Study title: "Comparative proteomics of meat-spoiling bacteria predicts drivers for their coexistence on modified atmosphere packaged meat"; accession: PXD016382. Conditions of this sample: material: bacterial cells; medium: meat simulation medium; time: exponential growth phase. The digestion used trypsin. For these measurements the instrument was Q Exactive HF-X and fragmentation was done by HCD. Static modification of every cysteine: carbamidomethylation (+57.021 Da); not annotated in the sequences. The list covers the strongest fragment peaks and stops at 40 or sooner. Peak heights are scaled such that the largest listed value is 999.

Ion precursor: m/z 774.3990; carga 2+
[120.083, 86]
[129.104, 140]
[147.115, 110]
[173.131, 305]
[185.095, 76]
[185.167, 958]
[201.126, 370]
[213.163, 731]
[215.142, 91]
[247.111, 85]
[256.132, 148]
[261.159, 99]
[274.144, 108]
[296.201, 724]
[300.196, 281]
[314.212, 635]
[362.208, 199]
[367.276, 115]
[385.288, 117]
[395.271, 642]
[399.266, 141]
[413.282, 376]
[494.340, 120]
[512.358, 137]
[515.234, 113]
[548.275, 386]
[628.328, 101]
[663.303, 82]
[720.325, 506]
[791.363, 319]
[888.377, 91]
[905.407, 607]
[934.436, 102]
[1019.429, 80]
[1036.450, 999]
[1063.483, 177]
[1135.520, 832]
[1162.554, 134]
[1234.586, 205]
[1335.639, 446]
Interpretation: VITVVMNAGDGETNK (near certain)
PTMs: none
Error: +11.2 ppm
Matched intensity: 87%
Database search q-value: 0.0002
Protein match: serine-type D-Ala-D-Ala carboxypeptidase (RAK27_15080, A0AAW9K5Y1)
Taxon: Carnobacterium maltaromaticum
Order taken from the database: V1-I2, G11-E12
What each peak is: y1-H2O = 129.10 | y1 = 147.12 | internal-TV-CO = 173.13 | a2 = 185.17 | internal-TV = 201.13 | b2 = 213.16 | internal-IT = 215.14 | y2 = 261.16 | b3-H2O = 296.20 | internal-TVV = 300.20 | b3 = 314.21 | y3 = 362.21 | a4 = 385.29 | b4-H2O = 395.27 | b4 = 413.28 | b5-H2O = 494.34 | y5 = 548.28 | y6 = 663.30 | y7 = 720.33 | y8 = 791.36 | y9-NH3 = 888.38 | y9 = 905.41 | y10-NH3 = 1019.43 | y10 = 1036.45 | y11 = 1135.52 | y12 = 1234.59 | y13 = 1335.64
Probably mixed in: TTALVESQWEEQK/2 at m/z 774.89, with b3 = 274.14 | y7 = 934.44 | y8 = 1063.48 | y9 = 1162.55